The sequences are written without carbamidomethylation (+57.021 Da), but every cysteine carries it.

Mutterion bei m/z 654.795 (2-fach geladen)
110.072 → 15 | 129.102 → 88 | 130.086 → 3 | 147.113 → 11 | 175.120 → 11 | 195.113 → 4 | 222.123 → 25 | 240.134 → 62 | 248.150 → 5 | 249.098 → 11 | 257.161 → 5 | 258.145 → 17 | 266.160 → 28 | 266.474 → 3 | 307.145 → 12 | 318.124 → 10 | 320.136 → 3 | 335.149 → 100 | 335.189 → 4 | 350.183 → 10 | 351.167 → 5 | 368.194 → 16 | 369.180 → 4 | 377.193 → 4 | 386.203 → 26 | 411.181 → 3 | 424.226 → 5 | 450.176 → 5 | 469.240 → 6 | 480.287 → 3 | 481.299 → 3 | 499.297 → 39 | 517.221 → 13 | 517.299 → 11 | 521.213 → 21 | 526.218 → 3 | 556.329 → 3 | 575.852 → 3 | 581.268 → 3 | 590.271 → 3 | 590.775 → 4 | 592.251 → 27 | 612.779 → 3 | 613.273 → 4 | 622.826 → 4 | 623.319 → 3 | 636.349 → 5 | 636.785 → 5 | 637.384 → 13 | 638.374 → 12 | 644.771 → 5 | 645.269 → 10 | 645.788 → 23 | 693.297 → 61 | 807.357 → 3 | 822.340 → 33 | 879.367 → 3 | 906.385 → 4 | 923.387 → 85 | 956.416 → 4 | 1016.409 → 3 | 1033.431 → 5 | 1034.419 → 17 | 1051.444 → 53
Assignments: 175.12 y1 +R | 335.15 y2 +C | 450.18 y3 +D | 521.21 y4 +A | 592.25 y5 +A | 693.30 y6 +T | 822.34 y7 +E | 923.39 y8 +T | 1051.44 y9 +Q | 590.27 y10++ +K | 258.15 b2 +EK | 386.20 b3 +Q | 318.12 y2-NH3 | 1033.43 y9-H2O | 1034.42 y9-NH3 | 517.22 y9-H2O++ | 581.27 y10-H2O++ | 240.13 b2-H2O | 368.19 b3-H2O | 369.18 b3-NH3 | 469.24 b4-H2O | 645.79 p-H2O++ | 257.16 internal-KQ | 590.78 y10++ isotope
Rank 1: EKQTETAADCR [0.99]
Calculated mass: 1307.5776 Da
Taxon: Homo sapiens

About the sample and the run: Sampled organism(s): Homo sapiens. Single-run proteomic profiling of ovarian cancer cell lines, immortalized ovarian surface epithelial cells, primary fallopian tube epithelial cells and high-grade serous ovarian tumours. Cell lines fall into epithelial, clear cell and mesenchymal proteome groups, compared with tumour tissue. Sample conditions: material: cell line; strain: PEO4. Enzymatic digestion was performed using trypsin. MS/MS fragmentation: HCD.